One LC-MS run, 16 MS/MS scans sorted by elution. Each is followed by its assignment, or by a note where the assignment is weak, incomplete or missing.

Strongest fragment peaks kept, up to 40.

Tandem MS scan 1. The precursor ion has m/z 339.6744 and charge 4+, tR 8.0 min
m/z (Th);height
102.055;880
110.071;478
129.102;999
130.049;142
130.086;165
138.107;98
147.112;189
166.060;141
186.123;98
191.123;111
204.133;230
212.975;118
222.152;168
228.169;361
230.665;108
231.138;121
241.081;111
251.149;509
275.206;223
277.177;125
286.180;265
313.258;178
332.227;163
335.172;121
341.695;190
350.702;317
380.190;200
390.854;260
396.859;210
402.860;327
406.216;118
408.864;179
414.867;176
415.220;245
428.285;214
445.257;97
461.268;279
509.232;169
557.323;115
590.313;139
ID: LHEEEEEKKGK - almost certain
Elemental formula: C57H94N16O22; From protein: Calreticulin (CALR, P52193); Protein positions: 367-377
Peak assignments: {"y1": 147.112, "y2": 204.133, "y3": 332.227, "y4++": 230.665, "y10+++": 414.867, "b2": 251.149, "b3": 380.190, "b4": 509.232, "y1-H2O": 129.102, "y1-NH3": 130.086, "y2-H2O": 186.123, "y4-NH3++": 222.152, "y5-H2O++": 286.180, "y6-H2O++": 350.702, "y7-H2O++": 415.220, "prec-H2O++++": 335.172, "Imm-E": 102.055, "Imm-H": 110.071}

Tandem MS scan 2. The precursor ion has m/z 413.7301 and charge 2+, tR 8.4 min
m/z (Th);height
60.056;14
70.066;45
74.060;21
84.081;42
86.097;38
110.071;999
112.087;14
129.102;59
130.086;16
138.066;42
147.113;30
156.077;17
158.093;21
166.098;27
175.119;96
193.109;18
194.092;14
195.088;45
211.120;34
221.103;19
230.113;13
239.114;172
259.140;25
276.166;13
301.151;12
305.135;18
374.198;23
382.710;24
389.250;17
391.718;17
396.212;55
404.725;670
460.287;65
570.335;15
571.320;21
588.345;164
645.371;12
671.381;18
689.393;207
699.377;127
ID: HTQALTR - almost certain
Elemental formula: C34H59N13O11; From protein: Early endosome antigen 1 (EEA1, A0AAA9T7M1); Protein positions: 1396-1402
Peak assignments: {"y1": 175.119, "y2": 276.166, "y3": 389.250, "y4": 460.287, "y5": 588.345, "y6": 689.393, "b2": 239.114, "y1-NH3": 158.093, "y2-NH3": 259.140, "y5-H2O": 570.335, "y5-NH3": 571.320, "y6-H2O": 671.381, "b2-H2O": 221.103, "a2": 211.120, "prec-H2O++": 404.725, "internal TQ": 230.113, "internal TQA": 301.151, "Imm-T": 74.060, "Imm-L/I": 86.097, "Imm-H": 110.071, "Imm-R-NH3": 112.087}

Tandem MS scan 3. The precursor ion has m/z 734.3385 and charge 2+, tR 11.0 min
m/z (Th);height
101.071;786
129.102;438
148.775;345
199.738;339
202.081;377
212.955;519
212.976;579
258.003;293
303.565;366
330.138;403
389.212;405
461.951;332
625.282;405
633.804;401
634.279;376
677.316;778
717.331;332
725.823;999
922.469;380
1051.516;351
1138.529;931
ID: NSQSEFEKENQK - almost certain
Elemental formula: C60H94N18O25; From protein: Early endosome antigen 1 (EEA1, A0AAA9T7M1); Protein positions: 926-937
Peak assignments: {"y3": 389.212, "y7": 922.469, "y8": 1051.516, "y9": 1138.529, "y10++": 633.804, "y11++": 677.316, "b2": 202.081, "b3": 330.138, "y1-H2O": 129.102, "y10-NH3++": 625.282, "prec-NH3++": 725.823, "Imm-Q": 101.071}

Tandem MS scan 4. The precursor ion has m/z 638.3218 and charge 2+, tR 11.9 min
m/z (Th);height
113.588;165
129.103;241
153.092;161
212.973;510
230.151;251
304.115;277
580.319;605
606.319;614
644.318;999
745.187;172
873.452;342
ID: SDTVTKPGPAM(+15.99)R - highly likely
Elemental formula: C52H90N16O19S; From protein: Threonine aldolase 1 (THA1, F1MVX8); Protein positions: 74-85
Peak assignments: {"y6": 644.318, "y8": 873.452, "b3": 304.115, "y6-CH4SO": 580.319, "prec-CH4SO++": 606.319}

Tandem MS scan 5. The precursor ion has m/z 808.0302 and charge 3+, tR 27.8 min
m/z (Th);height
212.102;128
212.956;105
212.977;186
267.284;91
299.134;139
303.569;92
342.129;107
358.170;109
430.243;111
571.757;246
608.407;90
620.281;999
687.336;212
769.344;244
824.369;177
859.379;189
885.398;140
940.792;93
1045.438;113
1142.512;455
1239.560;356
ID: EETPATQQPNSPPGEGDGAESPAR - highly likely
Elemental formula: C98H152N30O42; From protein: Raftlin, lipid raft linker 1 (RFTN1, A0AAA9T9U8); Protein positions: 282-305
Peak assignments: {"y4": 430.243, "y7": 687.336, "y9": 859.379, "y11": 1045.438, "y12": 1142.512, "y12++": 571.757, "y13": 1239.560, "y13++": 620.281, "y16++": 769.344, "b8": 885.398, "y17-H2O++": 824.369, "b3-H2O": 342.129, "internal PN": 212.102, "internal PNS": 299.134, "internal TQQ": 358.170}

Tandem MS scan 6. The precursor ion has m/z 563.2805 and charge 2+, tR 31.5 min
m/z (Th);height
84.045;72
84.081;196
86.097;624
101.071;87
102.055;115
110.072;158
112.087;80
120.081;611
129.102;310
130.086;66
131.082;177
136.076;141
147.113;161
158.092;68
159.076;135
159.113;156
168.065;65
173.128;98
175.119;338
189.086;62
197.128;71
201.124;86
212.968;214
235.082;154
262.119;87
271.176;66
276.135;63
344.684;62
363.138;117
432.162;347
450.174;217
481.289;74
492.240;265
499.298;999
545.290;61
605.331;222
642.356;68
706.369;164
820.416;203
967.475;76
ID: SAFNTISTER - almost certain
Elemental formula: C47H76N14O18; From protein: Oxysterol-binding protein (OSBPL3, F1MLJ5); Protein positions: 349-358
Peak assignments: {"y1": 175.119, "y4": 492.240, "y5": 605.331, "y6": 706.369, "y7": 820.416, "y8": 967.475, "b2": 159.076, "y1-NH3": 158.092, "y6-H2O++": 344.684, "a2": 131.082, "internal IS-CO": 173.128, "internal ST": 189.086, "internal IS": 201.124, "internal FN": 262.119, "Imm-E-H2O": 84.045, "Imm-L/I": 86.097, "Imm-E": 102.055, "Imm-R-NH3": 112.087, "Imm-F": 120.081}

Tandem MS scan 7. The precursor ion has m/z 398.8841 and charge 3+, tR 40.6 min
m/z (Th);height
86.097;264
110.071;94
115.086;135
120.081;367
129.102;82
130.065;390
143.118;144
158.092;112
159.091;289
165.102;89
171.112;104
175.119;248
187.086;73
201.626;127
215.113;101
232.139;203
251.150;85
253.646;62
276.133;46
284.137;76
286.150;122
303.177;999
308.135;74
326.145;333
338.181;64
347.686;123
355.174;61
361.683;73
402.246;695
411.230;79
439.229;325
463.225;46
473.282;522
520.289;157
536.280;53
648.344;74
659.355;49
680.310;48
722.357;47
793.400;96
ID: TSHLPWAVAGR - almost certain
Elemental formula: C54H83N17O14; From protein: Saccharopine dehydrogenase-like oxidoreductase (SCCPDH, Q3T067); Protein positions: 37-47
Peak assignments: {"y1": 175.119, "y2": 232.139, "y3": 303.177, "y4": 402.246, "y4++": 201.626, "y5": 473.282, "y6": 659.355, "b3": 326.145, "b4": 439.229, "b5": 536.280, "b6": 722.357, "b6++": 361.683, "b7": 793.400, "y1-NH3": 158.092, "y2-NH3": 215.113, "y3-NH3": 286.150, "b3-H2O": 308.135, "internal AV-CO": 143.118, "internal AV": 171.112, "internal HL": 251.150, "internal PW": 284.137, "internal SHL": 338.181, "internal PWA": 355.174, "Imm-L/I": 86.097, "Imm-H": 110.071, "Imm-W": 159.091}

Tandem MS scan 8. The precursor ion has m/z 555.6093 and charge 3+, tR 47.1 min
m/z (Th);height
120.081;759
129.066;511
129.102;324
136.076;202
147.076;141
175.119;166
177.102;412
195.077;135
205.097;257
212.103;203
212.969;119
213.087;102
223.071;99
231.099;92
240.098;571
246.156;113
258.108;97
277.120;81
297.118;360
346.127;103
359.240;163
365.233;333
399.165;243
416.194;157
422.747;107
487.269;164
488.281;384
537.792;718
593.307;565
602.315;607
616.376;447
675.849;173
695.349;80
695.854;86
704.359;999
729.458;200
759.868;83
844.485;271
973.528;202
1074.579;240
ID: EQGFETEDIKEIAR - almost certain
Elemental formula: C71H113N19O27; From protein: Adenosine kinase (ADK, A0AAA9TAD8); Protein positions: 250-263
Peak assignments: {"y1": 175.119, "y2": 246.156, "y3": 359.240, "y4": 488.281, "y5": 616.376, "y6": 729.458, "y6++": 365.233, "y7": 844.485, "y7++": 422.747, "y8": 973.528, "y8++": 487.269, "y9": 1074.579, "y9++": 537.792, "y10++": 602.315, "y11++": 675.849, "y12++": 704.359, "b2": 258.108, "y10-H2O++": 593.307, "y12-H2O++": 695.349, "y12-NH3++": 695.854, "y13-NH3++": 759.868, "b2-H2O": 240.098, "b3-H2O": 297.118, "internal GF-CO": 177.102, "internal GF": 205.097, "internal ET-H2O": 213.087, "internal ET": 231.099, "internal FE": 277.120, "internal TED": 346.127, "Imm-F": 120.081}

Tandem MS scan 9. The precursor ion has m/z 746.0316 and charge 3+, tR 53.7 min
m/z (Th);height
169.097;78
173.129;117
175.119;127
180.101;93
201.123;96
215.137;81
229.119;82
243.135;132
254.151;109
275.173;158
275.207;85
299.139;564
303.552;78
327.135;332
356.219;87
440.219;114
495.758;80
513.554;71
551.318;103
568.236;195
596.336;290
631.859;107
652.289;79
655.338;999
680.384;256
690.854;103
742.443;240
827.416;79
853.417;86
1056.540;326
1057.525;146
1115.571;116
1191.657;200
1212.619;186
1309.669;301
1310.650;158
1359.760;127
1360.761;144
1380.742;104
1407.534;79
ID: YYLELC(+71.04)APPGNSDPEQLKK - highly likely
Elemental formula: C100H154N24O32S; From protein: PGM2 protein (PGM2, A6QQ11); Protein positions: 583-601
Peak assignments: {"y2": 275.207, "y6": 742.443, "y10": 1115.571, "y11": 1212.619, "y12": 1309.669, "y12++": 655.338, "y13++": 690.854, "b2": 327.135, "b3": 440.219, "a2": 299.139, "internal AP": 169.097, "internal LE-CO": 215.137, "internal LE": 243.135, "internal LEL": 356.219, "internal PPGNSD": 568.236, "internal PEQLK": 596.336}

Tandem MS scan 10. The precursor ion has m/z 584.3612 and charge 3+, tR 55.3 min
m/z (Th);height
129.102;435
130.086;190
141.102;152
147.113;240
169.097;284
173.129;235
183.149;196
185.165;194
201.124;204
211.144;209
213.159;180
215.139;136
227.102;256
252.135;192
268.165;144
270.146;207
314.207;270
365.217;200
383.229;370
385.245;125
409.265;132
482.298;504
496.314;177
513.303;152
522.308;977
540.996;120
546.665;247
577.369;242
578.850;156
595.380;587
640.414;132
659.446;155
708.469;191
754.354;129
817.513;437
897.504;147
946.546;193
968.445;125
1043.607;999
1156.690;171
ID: IPATIVLPEGTSVKVVK - almost certain
Elemental formula: C81H143N19O23; From protein: L-serine deaminase (SDSL, A5PKH5); Protein positions: 88-104
Peak assignments: {"y1": 147.113, "y3++": 173.129, "y6": 659.446, "y8": 817.513, "y8++": 409.265, "y9": 946.546, "y10": 1043.607, "y10++": 522.308, "y11": 1156.690, "y11++": 578.850, "y16+++": 546.665, "b2": 211.144, "b4": 383.229, "b5": 496.314, "b6": 595.380, "b7": 708.469, "y1-H2O": 129.102, "y1-NH3": 130.086, "y10-H2O++": 513.303, "b4-H2O": 365.217, "b6-H2O": 577.369, "a2": 183.149, "internal PA-CO": 141.102, "internal PA": 169.097, "internal IV-CO": 185.165, "internal IV": 213.159, "internal TI": 215.139, "internal PE": 227.102, "internal PAT-H2O": 252.135, "internal PAT": 270.146, "internal TIV": 314.207, "internal ATIV": 385.245, "internal PATIV": 482.298}

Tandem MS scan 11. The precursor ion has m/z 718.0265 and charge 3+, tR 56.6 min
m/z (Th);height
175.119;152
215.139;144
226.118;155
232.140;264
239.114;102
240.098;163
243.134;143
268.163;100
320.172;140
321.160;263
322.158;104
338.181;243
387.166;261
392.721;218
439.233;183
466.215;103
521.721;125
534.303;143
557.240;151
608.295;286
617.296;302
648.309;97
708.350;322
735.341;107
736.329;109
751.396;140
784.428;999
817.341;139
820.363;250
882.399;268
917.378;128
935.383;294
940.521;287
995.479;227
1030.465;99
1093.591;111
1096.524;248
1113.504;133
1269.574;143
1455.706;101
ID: NPPTYEDPQAVGVPAVAVDGR - highly likely
Elemental formula: C94H146N26O32; From protein: Target of myb1 like 2 membrane trafficking protein (TOM1L2, A0A3Q1N3D0); Protein positions: 392-412
Peak assignments: {"y1": 175.119, "y2": 232.140, "y8": 784.428, "y8++": 392.721, "y10": 940.521, "b7": 817.341, "b10": 1113.504, "b12": 1269.574, "y12-NH3": 1093.591, "internal VPA": 268.163}

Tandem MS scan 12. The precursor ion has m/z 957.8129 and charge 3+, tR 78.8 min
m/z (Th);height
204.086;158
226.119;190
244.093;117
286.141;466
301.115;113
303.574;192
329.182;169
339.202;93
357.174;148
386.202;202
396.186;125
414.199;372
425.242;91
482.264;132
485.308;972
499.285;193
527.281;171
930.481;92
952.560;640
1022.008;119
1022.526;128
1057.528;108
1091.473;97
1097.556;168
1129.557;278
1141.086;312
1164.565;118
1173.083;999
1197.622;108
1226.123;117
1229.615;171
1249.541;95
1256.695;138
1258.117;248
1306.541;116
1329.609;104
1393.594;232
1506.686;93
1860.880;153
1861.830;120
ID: LGDAGISGSASILEDRDM(+15.99)DPWALPQLK - highly likely
Elemental formula: C124H199N33O43S; From protein: Solute carrier family 34 member 3 (SLC34A3, G3MXY5); Protein positions: 25-51
Peak assignments: {"y4": 485.308, "y8": 952.560, "y17++": 1022.008, "y18++": 1057.528, "y20++": 1129.557, "y21++": 1173.083, "y22++": 1229.615, "y23++": 1258.117, "b3": 286.141, "b4": 357.174, "b5": 414.199, "b6": 527.281, "y20-CH4SO++": 1097.556, "y21-NH3++": 1164.565, "y22-CH4SO++": 1197.622, "y23-CH4SO++": 1226.123, "b5-H2O": 396.186, "a4": 329.182, "a5": 386.202, "a6": 499.285, "internal PQ": 226.119, "internal GDA": 244.093, "internal GDAG": 301.115, "internal LPQ": 339.202}

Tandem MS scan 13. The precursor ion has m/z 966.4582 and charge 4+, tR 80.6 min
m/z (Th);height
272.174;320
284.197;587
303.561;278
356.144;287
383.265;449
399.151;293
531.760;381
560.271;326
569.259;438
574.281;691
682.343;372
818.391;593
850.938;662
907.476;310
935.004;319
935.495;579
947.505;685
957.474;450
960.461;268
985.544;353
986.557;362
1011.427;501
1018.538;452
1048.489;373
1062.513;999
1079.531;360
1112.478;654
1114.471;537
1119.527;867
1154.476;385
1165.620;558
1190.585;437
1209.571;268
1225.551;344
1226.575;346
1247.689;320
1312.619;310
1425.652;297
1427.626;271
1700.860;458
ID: ASSTGM(+15.99)IIM(+15.99)DDVEVPEENVLPGVSGLAGPFGC(+71.04)LNNAR - about even
Peak assignments: {"y7": 818.391, "y9": 1062.513, "y9++": 531.760, "y10": 1119.527, "y10++": 560.271, "y11": 1190.585, "y17": 1700.860, "y17++": 850.938, "y18++": 907.476, "b11": 1154.476, "internal PEE": 356.144, "internal PEENV": 569.259, "internal PEENVL": 682.343}

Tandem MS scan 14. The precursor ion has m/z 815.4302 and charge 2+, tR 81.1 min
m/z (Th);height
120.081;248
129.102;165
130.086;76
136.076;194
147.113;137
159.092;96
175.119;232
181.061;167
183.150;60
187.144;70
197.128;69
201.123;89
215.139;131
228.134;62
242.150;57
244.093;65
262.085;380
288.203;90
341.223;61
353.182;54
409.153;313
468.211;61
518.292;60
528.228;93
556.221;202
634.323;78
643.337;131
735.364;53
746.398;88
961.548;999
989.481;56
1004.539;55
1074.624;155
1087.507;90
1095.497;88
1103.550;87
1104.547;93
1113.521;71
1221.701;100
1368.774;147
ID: NM(+15.99)FFIPSGLAIFTR - highly likely
Elemental formula: C77H116N18O19S; From protein: Constitutive coactivator of peroxisome proliferator-activated receptor gamma (FAM120B, A6QNT4); Protein positions: 129-142
Peak assignments: {"y1": 175.119, "y9": 961.548, "y10": 1074.624, "y11": 1221.701, "y12": 1368.774, "b2": 262.085, "b3": 409.153, "b4": 556.221, "a4": 528.228, "internal GLA": 242.150, "Imm-F": 120.081}

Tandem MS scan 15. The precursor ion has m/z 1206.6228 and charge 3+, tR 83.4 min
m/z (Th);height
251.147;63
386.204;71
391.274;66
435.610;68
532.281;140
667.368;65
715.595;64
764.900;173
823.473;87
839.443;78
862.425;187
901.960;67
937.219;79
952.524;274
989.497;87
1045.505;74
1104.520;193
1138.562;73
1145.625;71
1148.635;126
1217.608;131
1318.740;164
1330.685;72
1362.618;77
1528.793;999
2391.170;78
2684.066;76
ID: LHLVNFVEPVGLNYSM(+15.99)FIPTLLNQGTTAQQEK - highly likely
Elemental formula: C164H257N41O49S; From protein: Peroxisomal acyl-coenzyme A oxidase 1 (ACOX1, Q3SZP5); Protein positions: 91-122
Peak assignments: {"y4": 532.281, "y8": 862.425, "y10": 1104.520, "y11": 1217.608, "y12": 1330.685, "y14": 1528.793, "y14++": 764.900, "b2": 251.147, "b7": 823.473, "b8": 952.524, "b10": 1148.635, "b12": 1318.740, "y3-H2O": 386.204}

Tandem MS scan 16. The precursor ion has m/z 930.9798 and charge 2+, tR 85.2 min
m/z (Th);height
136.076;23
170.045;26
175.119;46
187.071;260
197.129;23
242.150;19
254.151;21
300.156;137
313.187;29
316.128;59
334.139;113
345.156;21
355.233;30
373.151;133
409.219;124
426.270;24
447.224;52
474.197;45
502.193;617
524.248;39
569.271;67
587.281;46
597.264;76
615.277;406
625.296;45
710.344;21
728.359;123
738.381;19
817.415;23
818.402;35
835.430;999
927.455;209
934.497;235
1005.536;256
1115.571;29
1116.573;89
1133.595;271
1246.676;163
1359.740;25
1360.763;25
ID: (-17.03)-QGFGELLQAVPLTDSFR - almost certain
Elemental formula: C85H129N21O26; From protein: DNA repair nuclease/redox regulator APEX1 (APEX1, P23196); Protein positions: 238-254
Peak assignments: {"y1": 175.119, "y3": 409.219, "y4": 524.248, "y5": 625.296, "y6": 738.381, "y7": 835.430, "y8": 934.497, "y9": 1005.536, "y10": 1133.595, "y11": 1246.676, "b3": 316.128, "b4": 373.151, "b5": 502.193, "b6": 615.277, "b7": 728.359, "b9": 927.455, "y7-H2O": 817.415, "y7-NH3": 818.402, "y10-H2O": 1115.571, "y10-NH3": 1116.573, "b6-H2O": 597.264, "b7-H2O": 710.344, "a4": 345.156, "a5": 474.197, "a6": 587.281, "internal GE": 187.071, "internal VP": 197.129, "internal LQ": 242.150, "internal GEL": 300.156, "internal LQA": 313.187, "internal FGE": 334.139, "internal LLQ": 355.233, "internal LLQA": 426.270, "internal FGEL": 447.224}

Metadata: The sample comes from Bos taurus. The enzyme used for digestion was trypsin. The data come from Q Exactive HF.